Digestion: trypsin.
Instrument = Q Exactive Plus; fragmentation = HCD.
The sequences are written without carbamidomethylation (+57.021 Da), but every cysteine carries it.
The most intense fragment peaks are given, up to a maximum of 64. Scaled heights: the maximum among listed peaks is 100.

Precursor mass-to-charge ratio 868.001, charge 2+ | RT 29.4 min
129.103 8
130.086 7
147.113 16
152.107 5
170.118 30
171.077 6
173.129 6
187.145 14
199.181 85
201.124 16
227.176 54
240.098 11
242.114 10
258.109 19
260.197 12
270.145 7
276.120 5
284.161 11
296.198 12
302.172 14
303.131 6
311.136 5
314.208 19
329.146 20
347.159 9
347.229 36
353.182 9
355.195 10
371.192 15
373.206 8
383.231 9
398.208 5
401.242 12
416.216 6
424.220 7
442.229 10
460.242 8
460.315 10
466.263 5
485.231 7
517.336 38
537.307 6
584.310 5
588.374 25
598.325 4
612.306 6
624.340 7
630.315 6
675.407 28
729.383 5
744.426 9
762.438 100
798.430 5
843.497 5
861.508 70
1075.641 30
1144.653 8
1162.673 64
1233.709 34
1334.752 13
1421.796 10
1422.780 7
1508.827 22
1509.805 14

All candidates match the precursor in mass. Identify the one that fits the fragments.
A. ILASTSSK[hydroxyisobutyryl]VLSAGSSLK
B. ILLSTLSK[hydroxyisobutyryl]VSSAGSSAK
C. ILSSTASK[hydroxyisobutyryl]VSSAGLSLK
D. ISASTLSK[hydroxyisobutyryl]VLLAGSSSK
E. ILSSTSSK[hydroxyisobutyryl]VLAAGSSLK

C: ILSSTASK[hydroxyisobutyryl]VSSAGLSLK.

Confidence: highly likely
Ion assignments: {"762.44": "y8", "199.18": "a2", "861.51": "y9", "1162.67": "y11", "227.18": "b2", "517.34": "y5", "347.23": "y3", "1233.71": "y12", "1075.64": "y10", "675.41": "y7", "588.37": "y6", "1508.83": "y15", "314.21": "b3", "258.11": "internal SST-H2O", "201.12": "internal LS", "147.11": "y1", "302.17": "internal SK[hydroxyisobutyryl]", "1334.75": "y13", "260.20": "y2", "401.24": "b4", "296.20": "b3-H2O", "284.16": "internal SK[hydroxyisobutyryl]-H2O", "460.32": "y4", "1421.80": "y14", "347.16": "internal SSTA", "744.43": "y8-H2O", "383.23": "b4-H2O", "129.10": "y1-H2O", "1144.65": "y11-H2O", "373.21": "y8-NH3 2+", "130.09": "y1-NH3", "173.13": "internal LS-CO", "303.13": "internal SSAG", "843.50": "y9-H2O", "276.12": "internal SST"}